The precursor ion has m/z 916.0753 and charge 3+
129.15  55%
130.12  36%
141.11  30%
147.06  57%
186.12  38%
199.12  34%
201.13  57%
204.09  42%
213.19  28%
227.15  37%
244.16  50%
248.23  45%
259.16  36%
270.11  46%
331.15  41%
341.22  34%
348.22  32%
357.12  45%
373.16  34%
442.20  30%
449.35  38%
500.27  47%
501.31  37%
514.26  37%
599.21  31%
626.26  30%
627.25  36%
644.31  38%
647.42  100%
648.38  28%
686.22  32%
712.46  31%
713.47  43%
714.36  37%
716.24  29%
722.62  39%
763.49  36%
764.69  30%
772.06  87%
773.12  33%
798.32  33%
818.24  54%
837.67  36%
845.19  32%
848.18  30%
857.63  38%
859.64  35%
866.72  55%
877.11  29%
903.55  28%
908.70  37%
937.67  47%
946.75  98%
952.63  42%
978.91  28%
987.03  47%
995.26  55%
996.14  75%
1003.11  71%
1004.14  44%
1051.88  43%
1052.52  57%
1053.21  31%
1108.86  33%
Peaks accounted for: no ion series assigned
Call: no reliable match

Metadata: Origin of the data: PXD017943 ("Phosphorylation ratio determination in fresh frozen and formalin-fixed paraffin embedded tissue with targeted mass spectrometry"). Source species: Homo sapiens. Recorded for this sample: material: fresh frozen brain tissue; clinical group: normal brain. Measurements were performed with Orbitrap Fusion Lumos as the instrument. Low-resolution MS/MS; allow 0.5 m/z on fragment masses.